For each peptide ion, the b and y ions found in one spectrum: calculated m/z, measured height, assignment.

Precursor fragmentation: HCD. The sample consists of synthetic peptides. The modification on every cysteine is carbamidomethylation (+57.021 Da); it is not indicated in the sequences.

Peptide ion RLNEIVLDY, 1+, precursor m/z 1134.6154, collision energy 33
-----
270.192 200 (b2);
297.108 100 (y2);
384.235 300 (b3);
513.278 1400 (b4);
626.362 400 (b5);
725.430 500 (b6);
838.515 1100 (b7);
953.541 10000 (b8)
-----

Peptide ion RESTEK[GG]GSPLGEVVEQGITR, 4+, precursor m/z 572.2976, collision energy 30
-----
175.119 2400 (y1);
276.167 2300 (y2);
389.251 1100 (y3);
401.725 600 (y7 2+);
446.272 7500 (y4);
474.231 500 (b4);
495.236 800 (b8 2+);
574.331 8501 (y5);
600.304 2200 (b10 2+);
628.815 2900 (b11 2+);
649.359 600 (y12 2+);
693.336 10000 (b12 2+);
703.373 9399 (y6);
742.871 8198 (b13 2+);
792.405 1300 (b14 2+);
802.442 3999 (y7);
845.411 800 (b6);
901.510 800 (y8);
989.465 1600 (b8)
-----

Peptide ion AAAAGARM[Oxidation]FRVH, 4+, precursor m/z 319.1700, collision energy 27
-----
143.081 4375 (b2);
156.077 2250 (y1);
214.119 250 (b3);
255.145 375 (y2);
330.508 250 (y8 3+);
354.187 1125 (y9 3+);
377.866 875 (y10 3+);
411.246 250 (y3);
413.214 125 (b6);
466.748 375 (y7 2+);
495.259 6626 (y8 2+);
530.777 10000 (y9 2+);
558.315 375 (y4);
566.296 3250 (y10 2+);
705.350 125 (y5)
-----

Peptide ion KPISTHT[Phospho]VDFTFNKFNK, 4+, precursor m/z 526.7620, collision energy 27
-----
147.113 1600 (y1);
226.155 500 (b2);
261.156 800 (y2);
268.663 300 (y4 2+);
325.685 700 (y5 2+);
332.692 1500 (b6 2+);
339.239 400 (b3);
399.219 800 (y6 2+);
408.224 1500 (y3);
423.199 900 (b7 2+);
449.743 500 (y7 2+);
530.247 2200 (b9 2+);
536.319 1100 (y4);
580.790 2000 (y9 2+);
589.270 1100 (y14 3+);
603.781 1500 (b10 2+);
630.325 1700 (y10 2+);
650.362 3201 (y5);
653.312 1300 (b16 3+);
654.305 2000 (b11 2+);
659.315 10000 (y16 3+);
797.430 1600 (y6);
883.401 1600 (y14 2+);
898.478 1000 (y7)
-----

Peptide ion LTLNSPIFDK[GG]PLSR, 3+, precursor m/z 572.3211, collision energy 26
-----
175.119 300 (y1);
215.139 5098 (b2);
236.648 900 (y4 2+);
262.151 600 (y2);
357.716 1300 (y5 2+);
375.235 300 (y3);
415.230 900 (y6 2+);
442.266 400 (b4);
472.288 6099 (y4);
488.764 2200 (y7 2+);
529.298 600 (b5);
545.306 200 (y8 2+);
593.833 6802 (y9 2+);
622.338 100 (b10 2+);
626.351 500 (b6);
637.349 4700 (y10 2+);
694.370 4600 (y11 2+);
714.426 1600 (y5);
739.435 600 (b7);
750.912 10000 (y12 2+);
801.436 5400 (y13 2+);
829.453 2200 (y6);
886.503 100 (b8);
976.521 2600 (y7);
1001.530 200 (b9);
1089.605 400 (y8);
1186.658 1500 (y9);
1273.690 400 (y10);
1387.733 100 (y11)
-----

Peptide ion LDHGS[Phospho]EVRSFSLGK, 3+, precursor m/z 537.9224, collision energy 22
-----
147.113 1514 (y1);
204.134 1514 (y2);
229.118 1818 (b2);
366.177 2727 (b3);
397.730 1212 (y7 2+);
423.199 606 (b4);
447.264 10000 (y8 2+);
487.708 1818 (b8 2+);
511.785 2424 (y9 2+);
623.795 3939 (y11 2+);
638.351 909 (y6);
648.274 1212 (b11 2+);
692.324 6967 (y12 2+);
719.240 1514 (b6);
733.327 3635 (b13 2+);
749.838 2727 (y13 2+)
-----

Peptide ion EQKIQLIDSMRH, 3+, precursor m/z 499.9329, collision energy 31
-----
156.077 3301 (y1);
258.108 200 (b2);
265.629 1000 (y4 2+);
312.178 400 (y2);
323.142 800 (y5 2+);
370.719 200 (b6 2+);
379.684 900 (y6 2+);
436.226 200 (y7 2+);
443.218 700 (y3);
499.287 1200 (b4);
500.256 700 (y8 2+);
530.250 3101 (y4);
556.798 300 (y9 2+);
620.845 1200 (y10 2+);
645.277 10000 (y5);
740.430 700 (b6);
758.361 2400 (y6);
871.445 700 (y7);
999.504 200 (y8)
-----

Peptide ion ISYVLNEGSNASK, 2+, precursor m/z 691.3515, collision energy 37
-----
147.113 1064 (y1);
201.123 3511 (b2);
234.145 2554 (y2);
305.182 1809 (y3);
364.187 2659 (b3);
419.225 2766 (y4);
463.255 1702 (b4);
506.257 1915 (y5);
563.278 7021 (y6);
692.321 4575 (y7);
806.364 8511 (y8);
919.448 10000 (y9);
1018.516 3403 (y10);
1181.580 1170 (y11);
1268.612 1383 (y12)
-----

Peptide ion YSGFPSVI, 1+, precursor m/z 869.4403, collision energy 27
-----
231.170 800 (y2);
251.103 400 (b2);
308.124 700 (b3);
318.202 300 (y3);
415.255 10000 (y4);
455.193 800 (b4);
552.245 300 (b5);
562.324 400 (y5);
619.345 100 (y6);
639.277 300 (b6);
738.346 1000 (b7)
-----